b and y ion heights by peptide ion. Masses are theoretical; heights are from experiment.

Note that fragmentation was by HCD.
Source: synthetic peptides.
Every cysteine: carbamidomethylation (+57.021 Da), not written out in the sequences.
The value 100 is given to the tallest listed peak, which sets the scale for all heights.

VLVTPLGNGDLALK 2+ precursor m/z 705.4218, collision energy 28
m=147.113;h=7 y1
m=213.160;h=65 b2
m=260.197;h=2 y2
m=312.228;h=29 b3
m=331.234;h=2 y3
m=413.276;h=28 b4
m=444.318;h=3 y4
m=499.287;h=63 y10++
m=510.329;h=1 b5
m=549.811;h=31 y11++
m=616.366;h=2 y6
m=730.409;h=3 y7
m=787.431;h=16 y8
m=900.515;h=7 y9
m=966.525;h=4 b10
m=997.568;h=100 y10
m=1098.615;h=33 y11
m=1197.684;h=18 y12
m=1310.768;h=2 y13

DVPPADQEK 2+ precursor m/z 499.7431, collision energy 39
m=147.113;h=12 y1
m=215.103;h=7 b2
m=276.155;h=3 y2
m=344.169;h=46 y6++
m=392.695;h=56 y7++
m=404.214;h=6 y3
m=519.241;h=12 y4
m=590.278;h=19 y5
m=687.331;h=100 y6
m=784.384;h=33 y7

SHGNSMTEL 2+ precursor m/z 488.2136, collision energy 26
m=132.102;h=86 y1
m=225.098;h=11 b2
m=261.145;h=16 y2
m=282.120;h=4 b3
m=307.621;h=3 b6++
m=358.145;h=12 b7++
m=362.192;h=14 y3
m=396.163;h=8 b4
m=422.666;h=4 b8++
m=483.195;h=23 b5
m=614.235;h=56 b6
m=715.283;h=70 b7
m=844.325;h=100 b8

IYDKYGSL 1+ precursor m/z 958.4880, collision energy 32
m=219.134;h=6 y2
m=277.155;h=28 b2
m=392.182;h=43 b3
m=439.219;h=7 y4
m=520.277;h=31 b4
m=567.314;h=36 y5
m=682.341;h=30 y6
m=683.340;h=100 b5
m=740.361;h=29 b6
m=827.393;h=21 b7
m=845.404;h=16 y7

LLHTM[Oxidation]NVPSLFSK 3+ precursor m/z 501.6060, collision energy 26
m=147.113;h=1 y1
m=227.175;h=1 b2
m=234.145;h=2 y2
m=247.652;h=1 y4++
m=306.662;h=2 b5++
m=339.695;h=22 y6++
m=363.684;h=16 b6++
m=364.234;h=2 b3
m=381.213;h=8 y3
m=389.229;h=1 y7++
m=413.218;h=8 b7++
m=446.250;h=1 y8++
m=461.744;h=1 b8++
m=465.282;h=1 b4
m=494.297;h=3 y4
m=505.260;h=1 b9++
m=570.292;h=1 y10++
m=581.329;h=7 y5
m=612.317;h=6 b5
m=638.821;h=1 y11++
m=678.382;h=100 y6
m=726.360;h=30 b6
m=777.451;h=1 y7
m=825.429;h=5 b7
m=891.493;h=1 y8
m=1009.514;h=1 b9

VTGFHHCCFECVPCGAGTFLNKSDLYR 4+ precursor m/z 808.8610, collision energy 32
m=175.119;h=18 y1
m=201.123;h=11 b2
m=258.145;h=4 b3
m=338.182;h=3 y2
m=451.266;h=16 y3
m=500.200;h=9 b8++
m=542.272;h=4 b5
m=566.293;h=4 y4
m=566.947;h=19 y15+++
m=573.734;h=9 b9++
m=638.255;h=30 b10++
m=653.325;h=15 y5
m=657.346;h=5 y11++
m=679.331;h=9 b6
m=692.865;h=3 y12++
m=718.271;h=27 b11++
m=721.375;h=21 y13++
m=781.420;h=10 y6
m=801.391;h=28 y14++
m=839.362;h=6 b7
m=849.917;h=100 y15++
m=895.463;h=17 y7
m=899.451;h=6 y16++
m=1008.547;h=11 y8
m=1155.616;h=7 y9
m=1313.685;h=10 y11
m=1435.534;h=6 b11
m=1441.743;h=9 y13
m=1534.602;h=6 b12

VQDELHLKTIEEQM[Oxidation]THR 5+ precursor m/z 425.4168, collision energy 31
m=156.593;h=8 y2++
m=175.119;h=94 y1
m=207.116;h=8 y3++
m=228.134;h=15 b2
m=280.634;h=5 y4++
m=312.178;h=81 y2
m=344.663;h=7 y5++
m=409.185;h=8 y6++
m=413.226;h=100 y3
m=473.706;h=29 y7++
m=513.596;h=20 y12+++
m=530.248;h=6 y8++
m=551.291;h=18 y13+++
m=560.261;h=43 y4
m=580.772;h=9 y9++
m=644.819;h=8 y10++
m=688.320;h=24 y5
m=701.361;h=9 y11++
m=817.362;h=18 y6
m=946.405;h=20 y7
m=948.468;h=8 y15++

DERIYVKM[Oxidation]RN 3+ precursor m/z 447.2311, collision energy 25
m=133.061;h=10 y1
m=245.077;h=4 b2
m=257.635;h=4 b4++
m=282.650;h=28 y4++
m=289.162;h=6 y2
m=332.184;h=20 y5++
m=339.166;h=13 b5++
m=388.701;h=5 b6++
m=401.178;h=13 b3
m=413.716;h=9 y6++
m=436.197;h=81 y3
m=514.262;h=54 b4
m=548.308;h=14 y8++
m=564.292;h=79 y4
m=604.316;h=7 b9++
m=663.361;h=24 y5
m=677.325;h=100 b5
m=776.394;h=70 b6

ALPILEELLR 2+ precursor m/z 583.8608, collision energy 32
m=175.119;h=5 y1
m=185.128;h=9 b2
m=282.181;h=4 b3
m=288.203;h=3 y2
m=386.732;h=1 y6++
m=395.265;h=2 b4
m=401.287;h=5 y3
m=443.274;h=1 y7++
m=491.800;h=94 y8++
m=508.349;h=1 b5
m=530.330;h=12 y4
m=548.342;h=1 y9++
m=637.392;h=1 b6
m=659.372;h=31 y5
m=766.435;h=1 b7
m=772.456;h=100 y6
m=885.540;h=21 y7
m=982.593;h=37 y8

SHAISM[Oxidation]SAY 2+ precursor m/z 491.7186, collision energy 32
m=182.081;h=100 y1
m=225.098;h=33 b2
m=253.118;h=20 y2
m=296.135;h=56 b3
m=322.147;h=10 b6++
m=340.150;h=2 y3
m=365.663;h=10 b7++
m=401.182;h=2 b8++
m=409.219;h=42 b4
m=496.251;h=22 b5
m=643.287;h=31 b6
m=730.319;h=51 b7
m=801.356;h=13 b8

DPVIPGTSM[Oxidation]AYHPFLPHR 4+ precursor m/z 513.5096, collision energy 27
m=175.119;h=7 y1
m=205.119;h=6 y3++
m=213.087;h=13 b2
m=312.155;h=68 b3
m=383.722;h=36 y6++
m=409.231;h=22 y3
m=425.239;h=31 b4
m=428.882;h=2 y10+++
m=452.251;h=7 y7++
m=457.892;h=11 y11+++
m=491.575;h=3 y12+++
m=522.315;h=6 y4
m=533.783;h=7 y8++
m=542.933;h=100 y14+++
m=569.301;h=30 y9++
m=579.314;h=5 b6
m=580.628;h=10 y15+++
m=642.819;h=29 y10++
m=680.361;h=5 b7
m=686.335;h=26 y11++
m=736.859;h=9 y12++
m=765.358;h=14 b14++
m=765.370;h=14 y13++
m=766.436;h=30 y6
m=813.896;h=10 y14++
m=903.495;h=3 y7

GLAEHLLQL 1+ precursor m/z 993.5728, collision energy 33
m=242.150;h=11 b3
m=508.251;h=78 b5
m=621.336;h=100 b6
m=623.388;h=10 y5
m=734.420;h=45 b7
m=823.467;h=5 y7
m=862.478;h=14 b8

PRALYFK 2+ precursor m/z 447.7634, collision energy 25
m=147.113;h=54 y1
m=219.645;h=1 b4++
m=254.161;h=6 b2
m=294.181;h=31 y2
m=301.176;h=5 b5++
m=325.198;h=1 b3
m=374.711;h=1 b6++
m=438.282;h=19 b4
m=457.245;h=5 y3
m=601.346;h=100 b5
m=641.366;h=5 y5
m=748.414;h=90 b6
m=797.467;h=1 y6

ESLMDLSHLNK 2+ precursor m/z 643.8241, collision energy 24
m=147.113;h=39 y1
m=217.082;h=34 b2
m=261.156;h=47 y2
m=330.166;h=29 b3
m=479.245;h=33 y8++
m=535.787;h=60 y9++
m=579.303;h=35 y10++
m=598.331;h=40 y5
m=711.415;h=29 y6
m=826.442;h=95 y7
m=957.482;h=100 y8